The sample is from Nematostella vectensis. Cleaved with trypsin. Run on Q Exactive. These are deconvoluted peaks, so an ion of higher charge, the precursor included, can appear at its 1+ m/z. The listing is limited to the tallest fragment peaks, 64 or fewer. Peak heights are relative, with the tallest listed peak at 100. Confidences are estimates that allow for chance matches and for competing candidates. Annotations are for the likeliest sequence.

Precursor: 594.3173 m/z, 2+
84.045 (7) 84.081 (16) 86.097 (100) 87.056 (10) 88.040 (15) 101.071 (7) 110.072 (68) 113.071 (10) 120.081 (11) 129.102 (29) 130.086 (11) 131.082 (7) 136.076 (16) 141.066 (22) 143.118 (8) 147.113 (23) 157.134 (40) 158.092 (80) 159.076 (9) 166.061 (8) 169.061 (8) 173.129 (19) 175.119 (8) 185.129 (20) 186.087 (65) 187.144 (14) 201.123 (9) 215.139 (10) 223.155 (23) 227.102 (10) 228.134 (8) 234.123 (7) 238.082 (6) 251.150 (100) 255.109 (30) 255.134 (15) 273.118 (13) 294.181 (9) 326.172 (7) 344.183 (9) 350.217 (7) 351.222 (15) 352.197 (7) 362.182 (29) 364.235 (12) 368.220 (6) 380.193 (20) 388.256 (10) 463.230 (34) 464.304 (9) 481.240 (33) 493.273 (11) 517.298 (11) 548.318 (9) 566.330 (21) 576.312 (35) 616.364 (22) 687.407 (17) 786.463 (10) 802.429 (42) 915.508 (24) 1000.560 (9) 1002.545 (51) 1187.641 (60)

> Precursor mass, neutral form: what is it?
(m/z − 1.00728) × 2 = 1186.620 Da.

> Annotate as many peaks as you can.
84.045 = immonium E-H2O, 84.081 = immonium K-NH3, 86.097 = immonium L/I, 87.056 = a1, 88.040 = immonium D, 129.102 = y1-H2O, 130.086 = y1-NH3, 147.113 = y1, 158.092 = a2, 169.061 = b2-NH3, 186.087 = b2, 255.109 = b3-H2O, 273.118 = b3, 388.256 = y4, 517.298 = y5, 616.364 = y6, 687.407 = y7, 802.429 = y8, 915.508 = y9, 1002.545 = y10

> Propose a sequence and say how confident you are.
NASLDAVEAAVK
P(correct): 99%